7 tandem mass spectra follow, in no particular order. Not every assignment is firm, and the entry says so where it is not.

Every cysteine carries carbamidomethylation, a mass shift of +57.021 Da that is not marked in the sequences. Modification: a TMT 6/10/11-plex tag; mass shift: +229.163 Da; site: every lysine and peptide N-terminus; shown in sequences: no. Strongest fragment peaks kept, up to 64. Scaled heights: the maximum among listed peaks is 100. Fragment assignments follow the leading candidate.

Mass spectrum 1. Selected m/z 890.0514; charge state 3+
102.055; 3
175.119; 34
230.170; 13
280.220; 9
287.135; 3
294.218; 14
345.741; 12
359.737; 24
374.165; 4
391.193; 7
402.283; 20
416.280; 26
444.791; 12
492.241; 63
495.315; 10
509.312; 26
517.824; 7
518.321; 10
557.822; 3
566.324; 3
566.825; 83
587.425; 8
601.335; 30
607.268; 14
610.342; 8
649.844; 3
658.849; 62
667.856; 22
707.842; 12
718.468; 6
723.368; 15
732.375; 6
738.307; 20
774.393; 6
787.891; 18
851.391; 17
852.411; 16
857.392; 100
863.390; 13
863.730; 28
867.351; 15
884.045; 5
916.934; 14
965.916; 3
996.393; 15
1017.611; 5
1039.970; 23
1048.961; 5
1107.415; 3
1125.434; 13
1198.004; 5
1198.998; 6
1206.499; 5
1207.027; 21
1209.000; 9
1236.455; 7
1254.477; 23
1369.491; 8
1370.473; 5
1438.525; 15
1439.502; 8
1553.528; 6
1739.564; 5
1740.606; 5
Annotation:
  102.055 imm(E)
  175.119 y1
  230.170 whole tag
  287.135 y2-17
  294.218 b1(2+)
  359.737 b2(2+)
  374.165 y3-17
  391.193 y3
  416.280 b3(2+)
  444.791 b4(2+)
  492.241 y4
  509.312 b5(2+)
  557.822 b6-18(2+)
  566.825 b6(2+)
  587.425 b1
  601.335 b7-98(2+)
  607.268 y5
  658.849 b8-98(2+)
  707.842 b8(2+)
  718.468 b2
  723.368 b9-98(2+)
  738.307 y6
  787.891 b10-98(2+)
  852.411 b11-98(2+)
  857.392 precursor-98(3+)
  867.351 y7
  884.045 precursor-18(3+)
  916.934 b12-98(2+)
  965.916 b12(2+)
  996.393 y8
  1017.611 b5
  1039.970 b14-98(2+)
  1107.415 y9-18
  1125.434 y9
  1254.477 y10
  1438.525 y12-98
Best match: KMLGEDS(ph)DEEEEMDTSER 0.99
Monoisotopic mass: 2667.1335 Da; Matched intensity: 74%

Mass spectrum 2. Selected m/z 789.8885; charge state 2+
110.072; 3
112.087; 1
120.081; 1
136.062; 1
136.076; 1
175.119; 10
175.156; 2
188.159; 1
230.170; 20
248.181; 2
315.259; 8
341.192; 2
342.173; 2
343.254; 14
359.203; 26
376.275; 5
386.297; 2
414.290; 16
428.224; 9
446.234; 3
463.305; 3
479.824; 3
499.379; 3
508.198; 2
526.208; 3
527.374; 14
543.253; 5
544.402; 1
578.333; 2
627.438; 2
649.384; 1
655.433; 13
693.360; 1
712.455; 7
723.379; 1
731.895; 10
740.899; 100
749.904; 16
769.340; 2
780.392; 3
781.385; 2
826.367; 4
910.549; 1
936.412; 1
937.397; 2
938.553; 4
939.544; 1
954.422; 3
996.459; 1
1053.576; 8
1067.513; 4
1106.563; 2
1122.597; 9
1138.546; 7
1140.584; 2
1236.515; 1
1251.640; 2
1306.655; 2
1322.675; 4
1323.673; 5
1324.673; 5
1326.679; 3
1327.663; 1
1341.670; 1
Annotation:
  112.087 imm(R-17)
  175.119 y1
  230.170 whole tag
  315.259 a1
  341.192 y3-18
  342.173 y3-17
  343.254 b1
  359.203 y3
  386.297 a2
  414.290 b2
  428.224 y4-98
  499.379 a3
  508.198 y4-18
  527.374 b3
  543.253 y5-98
  627.438 a4
  655.433 b4
  712.455 b5
  740.899 precursor-98(2+)
  769.340 y7-98
  826.367 y8-98
  910.549 a7
  938.553 b7
  939.544 b7 isotope
  954.422 y9-98
  1053.576 b8
  1067.513 y10-98
  1122.597 b9-98
  1138.546 y11-98
  1236.515 y11
Best match: LAIQGPEDS(ph)PSR 0.98
Monoisotopic mass: 1577.7653 Da; Matched intensity: 76%

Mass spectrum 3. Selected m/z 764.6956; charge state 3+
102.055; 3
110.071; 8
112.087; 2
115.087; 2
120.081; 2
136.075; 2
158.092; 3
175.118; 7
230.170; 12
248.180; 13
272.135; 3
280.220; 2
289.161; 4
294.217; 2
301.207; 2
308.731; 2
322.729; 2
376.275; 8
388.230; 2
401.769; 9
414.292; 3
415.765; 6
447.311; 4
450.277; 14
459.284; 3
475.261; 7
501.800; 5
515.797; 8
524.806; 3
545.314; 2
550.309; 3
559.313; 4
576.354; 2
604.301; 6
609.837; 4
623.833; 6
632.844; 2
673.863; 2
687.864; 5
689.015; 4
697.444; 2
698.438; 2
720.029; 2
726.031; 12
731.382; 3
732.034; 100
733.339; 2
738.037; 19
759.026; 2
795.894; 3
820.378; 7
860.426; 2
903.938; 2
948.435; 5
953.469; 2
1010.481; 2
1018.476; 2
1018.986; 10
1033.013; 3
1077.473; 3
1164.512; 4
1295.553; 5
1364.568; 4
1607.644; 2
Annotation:
  102.055 imm(E)
  112.087 imm(R-17)
  158.092 y1-17
  175.118 y1
  230.170 whole tag
  272.135 y3-17
  289.161 y3
  294.217 b1(2+)
  322.729 b2(2+)
  388.230 y4
  415.765 b3(2+)
  450.277 b4-98(2+)
  475.261 y5
  515.797 b5-98(2+)
  559.313 b6-98(2+)
  604.301 y6
  623.833 b7-98(2+)
  687.864 b8-98(2+)
  731.382 b9-98(2+)
  732.034 precursor-98(3+)
  733.339 y7
  759.026 precursor-17(3+)
  795.894 b10-98(2+)
  820.378 y8
  860.426 b11-98(2+)
  903.938 b12-98(2+)
  948.435 y9
  953.469 b13-98(2+)
  1010.481 b15-98(2+)
  1077.473 y10
  1164.512 y11
  1295.553 y12
  1364.568 y13-98
Best match: KGWS(ph)MSEQSEESVGGR 0.99
Monoisotopic mass: 2291.0659 Da; Matched intensity: 64%

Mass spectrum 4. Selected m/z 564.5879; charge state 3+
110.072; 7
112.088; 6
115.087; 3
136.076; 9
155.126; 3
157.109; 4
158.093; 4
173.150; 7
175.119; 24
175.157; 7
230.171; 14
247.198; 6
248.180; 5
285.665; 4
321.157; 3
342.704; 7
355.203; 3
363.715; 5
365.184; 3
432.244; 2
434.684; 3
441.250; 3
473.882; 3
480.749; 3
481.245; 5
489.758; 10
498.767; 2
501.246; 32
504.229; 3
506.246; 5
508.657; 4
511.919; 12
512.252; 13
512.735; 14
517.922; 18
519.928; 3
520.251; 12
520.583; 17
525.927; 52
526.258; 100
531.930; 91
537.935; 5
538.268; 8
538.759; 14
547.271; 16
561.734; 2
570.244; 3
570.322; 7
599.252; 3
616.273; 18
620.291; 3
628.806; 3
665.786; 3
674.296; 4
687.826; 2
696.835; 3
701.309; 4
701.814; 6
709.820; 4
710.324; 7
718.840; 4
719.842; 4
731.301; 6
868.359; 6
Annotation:
  110.072 imm(H)
  112.088 imm(R-17)
  136.076 imm(Y)
  157.109 y1-18
  158.093 y1-17
  175.119 y1
  230.171 whole tag
  285.665 b3-98(2+)
  321.157 y2-17
  363.715 b4-98(2+)
  432.244 b5-98(2+)
  434.684 y6(2+)
  489.758 b6-98(2+)
  501.246 y3
  512.735 y7(2+)
  531.930 precursor-98(3+)
  547.271 b7-98(2+)
  561.734 y8-17(2+)
  570.244 y8(2+)
  570.322 b3-98
  599.252 y4-17
  616.273 y4
  628.806 b8-98(2+)
  731.301 y5
  868.359 y6
Best match: S(ph)RDRHDDYYR 0.99
Monoisotopic mass: 1690.7416 Da; Matched intensity: 45%

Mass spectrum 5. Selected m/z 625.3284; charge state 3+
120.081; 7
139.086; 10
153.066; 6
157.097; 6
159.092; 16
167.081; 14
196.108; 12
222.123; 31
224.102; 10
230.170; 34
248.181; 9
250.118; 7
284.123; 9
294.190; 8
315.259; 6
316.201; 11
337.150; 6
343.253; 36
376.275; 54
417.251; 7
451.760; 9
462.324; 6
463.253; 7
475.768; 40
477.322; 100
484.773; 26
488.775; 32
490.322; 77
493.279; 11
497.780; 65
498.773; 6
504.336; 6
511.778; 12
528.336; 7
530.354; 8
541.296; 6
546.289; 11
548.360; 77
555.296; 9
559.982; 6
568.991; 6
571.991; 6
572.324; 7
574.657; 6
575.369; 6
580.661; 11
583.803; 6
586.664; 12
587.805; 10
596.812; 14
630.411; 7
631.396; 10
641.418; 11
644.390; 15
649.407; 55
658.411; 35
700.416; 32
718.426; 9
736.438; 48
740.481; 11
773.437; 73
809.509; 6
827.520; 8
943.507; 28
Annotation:
  120.081 imm(F)
  230.170 whole tag
  284.123 internal PAD
  315.259 a1
  316.201 y4-18(2+)
  343.253 b1
  376.275 y1
  417.251 y6(2+)
  451.760 y7-98(2+)
  462.324 a2
  477.322 y2
  490.322 b2
  530.354 y3-18
  548.360 y3
  630.411 a4
  631.396 y4-18
  649.407 y4
  658.411 b4
  718.426 y5-18
  736.438 y5
  773.437 b5
  943.507 b7-98
Best match: LFPADTS(ph)PSTATK 0.95
Monoisotopic mass: 1872.9640 Da; Matched intensity: 56%

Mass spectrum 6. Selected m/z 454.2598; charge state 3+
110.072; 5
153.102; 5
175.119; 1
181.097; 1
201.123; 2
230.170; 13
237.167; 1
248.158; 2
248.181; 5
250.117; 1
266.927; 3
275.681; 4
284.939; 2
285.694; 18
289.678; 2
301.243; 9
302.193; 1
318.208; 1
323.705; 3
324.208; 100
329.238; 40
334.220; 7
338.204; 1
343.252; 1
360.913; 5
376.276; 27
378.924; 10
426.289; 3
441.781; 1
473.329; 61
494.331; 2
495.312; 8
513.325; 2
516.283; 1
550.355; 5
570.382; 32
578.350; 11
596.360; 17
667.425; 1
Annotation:
  230.170 whole tag
  237.167 y2(2+)
  285.694 y3(2+)
  301.243 a1
  329.238 b1
  334.220 y4(2+)
  376.276 y1
  426.289 b2
  473.329 y2
  495.312 b3-18
  513.325 b3
  570.382 y3
  596.360 b4-98
Best match: VPST(ph)PPPK 0.65 / VPS(ph)TPPPK 0.30

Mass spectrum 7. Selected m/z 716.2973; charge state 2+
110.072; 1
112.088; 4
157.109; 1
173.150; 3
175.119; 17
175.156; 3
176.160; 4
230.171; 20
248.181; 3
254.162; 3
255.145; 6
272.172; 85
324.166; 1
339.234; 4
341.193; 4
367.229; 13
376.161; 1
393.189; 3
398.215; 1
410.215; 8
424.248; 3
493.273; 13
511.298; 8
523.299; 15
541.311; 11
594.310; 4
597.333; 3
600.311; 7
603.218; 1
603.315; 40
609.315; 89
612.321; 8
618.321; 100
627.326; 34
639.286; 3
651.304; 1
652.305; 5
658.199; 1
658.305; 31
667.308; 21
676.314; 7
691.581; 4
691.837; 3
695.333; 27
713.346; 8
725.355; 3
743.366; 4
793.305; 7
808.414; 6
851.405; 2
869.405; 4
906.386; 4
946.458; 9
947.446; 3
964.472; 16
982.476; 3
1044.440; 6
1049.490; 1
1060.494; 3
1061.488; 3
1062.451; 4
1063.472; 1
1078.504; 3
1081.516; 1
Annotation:
  110.072 imm(H)
  112.088 imm(R-17)
  157.109 y1-18
  175.119 y1
  230.171 whole tag
  254.162 y2-18
  255.145 y2-17
  272.172 y2
  339.234 a1
  341.193 y3-98
  367.229 b1
  424.248 b2
  493.273 b3-98
  541.311 y5-98
  639.286 y5
  667.308 precursor-98(2+)
  695.333 b5-98
  743.366 y7-98
  793.305 b5
  808.414 b6-98
  906.386 b6
  1062.451 b8-98
  1063.472 b8-98 isotope
Best match: HGS(ph)SDISS(ph)PR 0.95
Monoisotopic mass: 1430.5795 Da; Matched intensity: 37%

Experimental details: The sample analysed here came from Homo sapiens. Mass spectrometer: Q Exactive.